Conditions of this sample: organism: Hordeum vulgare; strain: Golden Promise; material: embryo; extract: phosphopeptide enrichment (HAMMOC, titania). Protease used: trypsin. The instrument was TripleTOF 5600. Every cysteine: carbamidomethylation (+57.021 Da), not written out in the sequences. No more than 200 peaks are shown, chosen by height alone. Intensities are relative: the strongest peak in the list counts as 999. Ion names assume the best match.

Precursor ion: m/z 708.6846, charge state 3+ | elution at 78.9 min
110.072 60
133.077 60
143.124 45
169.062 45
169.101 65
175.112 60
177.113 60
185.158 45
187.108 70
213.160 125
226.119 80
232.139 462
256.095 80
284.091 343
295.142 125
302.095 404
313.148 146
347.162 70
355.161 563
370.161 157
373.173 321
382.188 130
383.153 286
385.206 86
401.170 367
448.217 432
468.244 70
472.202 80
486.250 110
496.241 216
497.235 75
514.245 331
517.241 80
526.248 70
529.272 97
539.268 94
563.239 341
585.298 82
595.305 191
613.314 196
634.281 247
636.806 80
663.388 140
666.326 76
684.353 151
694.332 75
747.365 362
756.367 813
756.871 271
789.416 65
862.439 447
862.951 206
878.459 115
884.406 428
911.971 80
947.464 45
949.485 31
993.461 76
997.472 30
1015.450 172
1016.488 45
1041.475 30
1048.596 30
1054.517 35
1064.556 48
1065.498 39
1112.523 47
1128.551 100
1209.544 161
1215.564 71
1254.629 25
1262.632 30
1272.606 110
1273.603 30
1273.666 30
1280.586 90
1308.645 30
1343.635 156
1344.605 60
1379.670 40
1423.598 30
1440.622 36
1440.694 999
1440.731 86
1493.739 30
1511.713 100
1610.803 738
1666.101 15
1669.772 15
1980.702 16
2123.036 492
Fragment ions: 232.139 -> y2 +GR | 347.162 -> y3 +D | 448.217 -> y4 +T | 563.239 -> y5 +N(+0.98) | 634.281 -> y6 +A | 747.365 -> y7 +L | 884.406 -> y8 +H | 1015.450 -> y9 +M | 1128.551 -> y10 +I | 1215.564 -> y11 +S | 1272.606 -> y12 +G | 636.806 -> y12++ | 1343.635 -> y13 +A | 1440.694 -> y14 +P | 1511.713 -> y15 +A | 756.367 -> y15++ | 1610.803 -> y16 +V | 862.439 -> y17++ +I | 911.971 -> y18++ +V | 302.095 -> b3 +EGD | 401.170 -> b4 +V | 514.245 -> b5 +I | 613.314 -> b6 +V | 684.353 -> b7 +A | 997.472 -> y9-H2O | 1493.739 -> y15-H2O | 169.062 -> b2-H2O | 284.091 -> b3-H2O | 383.153 -> b4-H2O | 496.241 -> b5-H2O | 595.305 -> b6-H2O | 486.250 -> a5 | 213.160 -> internal VI | 226.119 -> internal PAG | 313.148 -> internal PAGS | 382.188 -> internal IMH | 385.206 -> internal GDVI | 110.072 -> imm H | 756.871 -> y15++ 13C | 1273.603 -> y12 13C
Sequence: EGDVIVAPAGSIMHLAN(+0.98)TDGR (99%)
Modified residues: deamidation on N17 | Formula: C89H146N26O32S | Calculated monoisotopic mass: 2123.0317 Da | Error: +0.1 ppm | Backbone bonds with an ion: 17 of 20 | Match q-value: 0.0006